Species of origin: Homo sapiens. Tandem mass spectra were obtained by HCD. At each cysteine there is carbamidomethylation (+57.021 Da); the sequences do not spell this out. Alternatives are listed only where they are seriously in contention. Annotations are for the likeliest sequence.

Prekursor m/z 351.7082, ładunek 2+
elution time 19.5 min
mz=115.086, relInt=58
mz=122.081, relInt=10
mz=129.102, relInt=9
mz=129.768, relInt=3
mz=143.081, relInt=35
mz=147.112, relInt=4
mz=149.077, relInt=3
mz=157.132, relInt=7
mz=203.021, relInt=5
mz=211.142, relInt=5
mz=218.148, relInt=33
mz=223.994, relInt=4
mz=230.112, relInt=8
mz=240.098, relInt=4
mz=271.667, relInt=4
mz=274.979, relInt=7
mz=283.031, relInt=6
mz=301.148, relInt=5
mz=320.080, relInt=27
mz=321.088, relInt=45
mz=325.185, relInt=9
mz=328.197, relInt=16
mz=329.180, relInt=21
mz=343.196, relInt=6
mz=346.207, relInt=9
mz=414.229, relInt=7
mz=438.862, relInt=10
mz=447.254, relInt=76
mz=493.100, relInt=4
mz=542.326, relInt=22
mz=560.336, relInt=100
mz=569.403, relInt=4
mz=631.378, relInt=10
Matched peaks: 147.112 y1 | 218.148 y2 | 346.207 y3 | 447.254 y4 | 560.336 y5 | 631.378 y6 | 143.081 b2 | 129.102 y1-H2O | 328.197 y3-H2O | 329.180 y3-NH3 | 542.326 y5-H2O | 271.667 y5-H2O²⁺ | 115.086 a2 | 343.196 p-NH3²⁺ | 230.112 internal TQ | 301.148 internal TQA
Sequence: AALTQAK
Chance of being right: 99%
Modifications: none; Calculated monoisotopic mass: 701.4072 Da; Error: -7.6 ppm; Explained intensity: 72%; Bond coverage: 6 of 6; Precursor neutral mass: 701.402 Da; Residues the ladder does not order: none